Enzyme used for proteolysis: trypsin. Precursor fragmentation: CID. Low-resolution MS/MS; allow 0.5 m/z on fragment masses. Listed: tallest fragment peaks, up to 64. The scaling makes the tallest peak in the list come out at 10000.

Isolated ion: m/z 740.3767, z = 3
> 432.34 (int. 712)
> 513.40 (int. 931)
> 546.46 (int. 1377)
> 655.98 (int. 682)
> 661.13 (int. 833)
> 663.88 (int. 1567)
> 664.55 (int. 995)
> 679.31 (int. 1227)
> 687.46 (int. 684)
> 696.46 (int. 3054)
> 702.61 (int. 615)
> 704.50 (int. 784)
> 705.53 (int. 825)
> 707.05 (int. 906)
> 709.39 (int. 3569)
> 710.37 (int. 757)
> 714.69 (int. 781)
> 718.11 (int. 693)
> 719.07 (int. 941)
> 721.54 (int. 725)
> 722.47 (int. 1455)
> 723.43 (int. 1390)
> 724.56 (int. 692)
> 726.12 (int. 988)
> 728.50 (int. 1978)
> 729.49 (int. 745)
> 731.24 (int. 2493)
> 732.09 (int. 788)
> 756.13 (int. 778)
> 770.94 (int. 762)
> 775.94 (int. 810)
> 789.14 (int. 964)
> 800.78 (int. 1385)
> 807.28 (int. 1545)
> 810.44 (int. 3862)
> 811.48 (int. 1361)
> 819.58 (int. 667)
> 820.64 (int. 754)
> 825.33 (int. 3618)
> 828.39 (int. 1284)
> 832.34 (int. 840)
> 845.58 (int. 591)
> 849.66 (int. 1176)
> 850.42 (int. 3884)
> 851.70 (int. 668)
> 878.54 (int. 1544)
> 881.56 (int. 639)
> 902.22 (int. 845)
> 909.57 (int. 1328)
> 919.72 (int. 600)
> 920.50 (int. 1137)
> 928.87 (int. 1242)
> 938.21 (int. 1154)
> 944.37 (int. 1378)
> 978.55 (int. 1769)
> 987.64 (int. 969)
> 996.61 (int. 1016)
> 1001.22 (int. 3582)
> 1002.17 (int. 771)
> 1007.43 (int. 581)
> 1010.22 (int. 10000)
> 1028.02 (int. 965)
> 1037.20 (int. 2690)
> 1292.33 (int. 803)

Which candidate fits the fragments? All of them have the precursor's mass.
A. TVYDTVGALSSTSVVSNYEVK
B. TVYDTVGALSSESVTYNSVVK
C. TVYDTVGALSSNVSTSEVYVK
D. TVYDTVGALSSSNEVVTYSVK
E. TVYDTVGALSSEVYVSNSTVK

Selected: B, TVYDTVGALSSESVTYNSVVK.

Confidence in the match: near certain
Peak identities: y4 (432.34); y5 (546.46); b13++ (655.98); b6 (679.31); b14-H2O++ (696.46); b14++ (705.53); y13++ (707.05); y6 (709.39); y6 M+1 (710.37); b15++ (756.13); y15++ (770.94); b8 (807.28); y7 (810.44); y7 M+1 (811.48); y16++ (820.64); b16-H2O++ (828.39); y8 (909.57); b9 (920.50); y18++ or b18-H2O++ (928.87); b18++ (938.21); y9-H2O or b19-H2O++ (978.55); b19++ (987.64); y9 (996.61); y19-H2O++ (1001.22); b10 (1007.43); y19++ (1010.22); b20-H2O++ (1028.02); b20++ (1037.20)